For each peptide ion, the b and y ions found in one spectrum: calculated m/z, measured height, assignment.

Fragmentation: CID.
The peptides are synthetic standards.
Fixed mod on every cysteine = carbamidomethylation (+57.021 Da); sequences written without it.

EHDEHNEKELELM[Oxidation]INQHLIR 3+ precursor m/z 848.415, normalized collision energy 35
267.109 Th / 616 <b2>,
288.203 Th / 1388 <y2>,
333.706 Th / 191 <y5++>,
381.644 Th / 297 <b6++>,
382.136 Th / 725 <b3>,
390.727 Th / 280 <y6++>,
401.287 Th / 1066 <y3>,
446.165 Th / 105 <b7++>,
447.269 Th / 386 <y7++>,
510.212 Th / 205 <b8++>,
511.178 Th / 611 <b4>,
538.346 Th / 2559 <y4>,
577.329 Th / 1821 <y9++>,
631.276 Th / 658 <b10++>,
641.850 Th / 605 <y10++>,
648.237 Th / 864 <b5>,
666.405 Th / 2117 <y5>,
695.797 Th / 932 <b11++>,
698.392 Th / 1445 <y11++>,
752.339 Th / 1024 <b12++>,
762.280 Th / 519 <b6>,
780.448 Th / 4460 <y6>,
825.857 Th / 887 <b13++>,
826.961 Th / 10000 <y13++>,
882.399 Th / 1162 <b14++>,
891.323 Th / 941 <b7>,
891.483 Th / 941 <y14++>,
893.532 Th / 3608 <y7>,
939.420 Th / 1057 <b15++>,
948.504 Th / 2178 <y15++>,
1003.450 Th / 864 <b16++>,
1017.033 Th / 4021 <y16++>,
1019.418 Th / 446 <b8>,
1040.567 Th / 2223 <y8>,
1071.979 Th / 383 <b17++>,
1081.555 Th / 4375 <y17++>,
1128.521 Th / 1050 <b18++>,
1148.460 Th / 192 <b9>,
1153.651 Th / 1676 <y9>,
1207.598 Th / 179 <y19++>,
1261.544 Th / 377 <b10>,
1282.694 Th / 686 <y10>,
1390.587 Th / 294 <b11>,
1395.778 Th / 262 <y11>,
1503.671 Th / 200 <b12>,
1650.706 Th / 50 <b13>

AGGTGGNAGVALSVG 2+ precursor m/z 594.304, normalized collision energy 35
175.108 Th / 470 <y2>,
186.087 Th / 218 <b3>,
262.140 Th / 2923 <y3>,
287.135 Th / 816 <b4>,
344.156 Th / 953 <b5>,
375.224 Th / 1887 <y4>,
401.178 Th / 179 <b6>,
446.261 Th / 6258 <y5>,
515.221 Th / 1460 <b7>,
545.329 Th / 1985 <y6>,
586.258 Th / 8321 <b8>,
602.351 Th / 710 <y7>,
643.279 Th / 2628 <b9>,
673.388 Th / 1216 <y8>,
742.348 Th / 7127 <b10>,
787.431 Th / 207 <y9>,
813.385 Th / 3655 <b11>,
844.452 Th / 942 <y10>,
901.474 Th / 679 <y11>,
926.469 Th / 10000 <b12>,
1002.521 Th / 301 <y12>,
1013.501 Th / 5389 <b13>,
1059.543 Th / 140 <y13>

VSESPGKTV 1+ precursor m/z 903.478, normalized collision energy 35
316.150 Th / 17 <b3>,
347.229 Th / 549 <y3>,
403.182 Th / 133 <b4>,
404.250 Th / 224 <y4>,
500.235 Th / 243 <b5>,
501.303 Th / 10000 <y5>,
557.257 Th / 551 <b6>,
588.335 Th / 4868 <y6>,
685.352 Th / 3535 <b7>,
717.378 Th / 588 <y7>,
786.399 Th / 7207 <b8>,
804.410 Th / 1222 <y8>

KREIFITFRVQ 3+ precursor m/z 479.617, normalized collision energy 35
143.105 Th / 9 <b2++>,
147.076 Th / 432 <y1>,
207.627 Th / 12 <b3++>,
246.145 Th / 171 <y2>,
264.169 Th / 175 <b4++>,
275.161 Th / 230 <y4++>,
285.203 Th / 147 <b2>,
325.685 Th / 1526 <y5++>,
337.703 Th / 1198 <b5++>,
382.227 Th / 566 <y6++>,
394.245 Th / 4531 <b6++>,
402.246 Th / 1243 <y3>,
414.246 Th / 461 <b3>,
444.769 Th / 1252 <b7++>,
455.761 Th / 303 <y7++>,
512.303 Th / 73 <y8++>,
518.303 Th / 261 <b8++>,
527.330 Th / 1229 <b4>,
549.314 Th / 4785 <y4>,
576.824 Th / 14 <y9++>,
596.353 Th / 988 <b9++>,
645.888 Th / 1608 <b10++>,
650.362 Th / 10000 <y5>,
654.875 Th / 523 <y10++>,
674.398 Th / 1804 <b5>,
763.446 Th / 1329 <y6>,
787.482 Th / 1174 <b6>,
888.530 Th / 93 <b7>,
910.515 Th / 99 <y7>,
1023.599 Th / 6 <y8>,
1191.700 Th / 5 <b9>

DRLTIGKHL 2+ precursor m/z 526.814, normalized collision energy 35
269.161 Th / 4260 <y2>,
272.135 Th / 265 <b2>,
284.184 Th / 114 <y5++>,
300.179 Th / 80 <b5++>,
385.219 Th / 199 <b3>,
391.250 Th / 149 <y7++>,
397.256 Th / 446 <y3>,
454.277 Th / 1915 <y4>,
461.267 Th / 7515 <b8++>,
469.301 Th / 7397 <y8++>,
486.267 Th / 1038 <b4>,
567.361 Th / 294 <y5>,
599.351 Th / 504 <b5>,
656.373 Th / 421 <b6>,
668.409 Th / 304 <y6>,
781.493 Th / 565 <y7>,
784.468 Th / 10000 <b7>,
921.526 Th / 589 <b8>,
937.594 Th / 41 <y8>

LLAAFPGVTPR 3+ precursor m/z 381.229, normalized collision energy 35
175.119 Th / 390 <y1>,
187.113 Th / 83 <y3++>,
227.175 Th / 10000 <b2>,
236.648 Th / 304 <y4++>,
265.158 Th / 196 <y5++>,
272.172 Th / 525 <y2>,
298.213 Th / 1164 <b3>,
313.685 Th / 1725 <y6++>,
369.250 Th / 1045 <b4>,
387.219 Th / 265 <y7++>,
422.737 Th / 41 <y8++>,
458.256 Th / 3684 <y9++>,
472.288 Th / 505 <y4>,
514.798 Th / 476 <y10++>,
516.318 Th / 1833 <b5>,
529.309 Th / 1049 <y5>,
613.371 Th / 47 <b6>,
626.362 Th / 372 <y6>,
670.392 Th / 688 <b7>,
870.508 Th / 23 <b9>

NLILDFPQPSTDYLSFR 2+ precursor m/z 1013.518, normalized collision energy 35
322.187 Th / 117 <y2>,
341.218 Th / 884 <b3>,
409.219 Th / 538 <y3>,
454.302 Th / 222 <b4>,
522.303 Th / 236 <y4>,
543.267 Th / 5 <y9++>,
569.329 Th / 476 <b5>,
607.296 Th / 21 <y10++>,
655.822 Th / 504 <y11++>,
685.367 Th / 511 <y5>,
716.398 Th / 2120 <b6>,
729.357 Th / 790 <y12++>,
800.394 Th / 327 <y6>,
813.451 Th / 163 <b7>,
843.412 Th / 709 <y14++>,
899.954 Th / 1035 <y15++>,
901.441 Th / 495 <y7>,
941.509 Th / 1302 <b8>,
956.496 Th / 106 <y16++>,
988.473 Th / 155 <y8>,
1038.562 Th / 34 <b9>,
1085.526 Th / 5005 <y9>,
1125.594 Th / 93 <b10>,
1213.585 Th / 463 <y10>,
1226.642 Th / 128 <b11>,
1310.638 Th / 10000 <y11>,
1341.668 Th / 183 <b12>,
1457.706 Th / 1611 <y12>,
1504.732 Th / 145 <b13>,
1572.733 Th / 1371 <y13>,
1617.816 Th / 421 <b14>,
1685.817 Th / 1058 <y14>,
1704.848 Th / 104 <b15>,
1798.901 Th / 44 <y15>,
1851.916 Th / 125 <b16>

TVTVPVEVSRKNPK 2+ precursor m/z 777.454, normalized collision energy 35
244.166 Th / 428 <y2>,
302.171 Th / 666 <b3>,
358.208 Th / 331 <y3>,
401.239 Th / 189 <b4>,
414.756 Th / 46 <y7++>,
479.277 Th / 60 <y8++>,
486.303 Th / 164 <y4>,
498.292 Th / 55 <b5>,
528.812 Th / 98 <y9++>,
577.338 Th / 5620 <y10++>,
597.361 Th / 64 <b6>,
598.854 Th / 159 <b11++>,
626.872 Th / 1073 <y11++>,
642.405 Th / 320 <y5>,
655.875 Th / 1165 <b12++>,
677.396 Th / 2749 <y12++>,
704.401 Th / 401 <b13++>,
726.403 Th / 227 <b7>,
726.930 Th / 227 <y13++>,
729.437 Th / 799 <y6>,
825.472 Th / 8 <b8>,
828.505 Th / 664 <y7>,
912.504 Th / 31 <b9>,
957.548 Th / 719 <y8>,
1056.616 Th / 441 <y9>,
1068.605 Th / 289 <b10>,
1153.669 Th / 10000 <y10>,
1196.700 Th / 1066 <b11>,
1252.737 Th / 180 <y11>,
1310.743 Th / 1431 <b12>,
1353.785 Th / 433 <y12>,
1407.795 Th / 12 <b13>

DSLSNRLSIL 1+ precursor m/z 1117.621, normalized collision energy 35
316.150 Th / 8 <b3>,
332.218 Th / 11 <y3>,
403.182 Th / 18 <b4>,
445.302 Th / 19 <y4>,
517.225 Th / 21 <b5>,
601.403 Th / 133 <y5>,
673.326 Th / 378 <b6>,
715.446 Th / 118 <y6>,
786.410 Th / 104 <b7>,
802.478 Th / 151 <y7>,
873.442 Th / 388 <b8>,
915.562 Th / 222 <y8>,
986.527 Th / 1484 <b9>,
1002.594 Th / 10000 <y9>

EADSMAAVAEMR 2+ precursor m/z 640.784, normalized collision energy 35
201.087 Th / 98 <b2>,
306.159 Th / 1255 <y2>,
316.114 Th / 218 <b3>,
374.195 Th / 38 <y7++>,
403.146 Th / 195 <b4>,
435.202 Th / 3550 <y3>,
483.231 Th / 61 <y9++>,
506.239 Th / 10000 <y4>,
534.186 Th / 1266 <b5>,
540.744 Th / 107 <y10++>,
576.263 Th / 132 <y11++>,
605.224 Th / 6147 <b6>,
605.308 Th / 6147 <y5>,
676.261 Th / 5762 <b7>,
676.345 Th / 5762 <y6>,
747.382 Th / 5845 <y7>,
775.329 Th / 3218 <b8>,
846.366 Th / 1771 <b9>,
878.422 Th / 988 <y8>,
965.454 Th / 727 <y9>,
975.409 Th / 844 <b10>,
1080.481 Th / 787 <y10>,
1106.449 Th / 319 <b11>

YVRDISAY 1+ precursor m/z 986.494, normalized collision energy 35
340.150 Th / 255 <y3>,
419.240 Th / 1727 <b3>,
453.234 Th / 60 <y4>,
534.267 Th / 4067 <b4>,
568.261 Th / 137 <y5>,
647.351 Th / 834 <b5>,
724.362 Th / 1218 <y6>,
734.383 Th / 1192 <b6>,
805.420 Th / 4695 <b7>,
823.431 Th / 10000 <y7>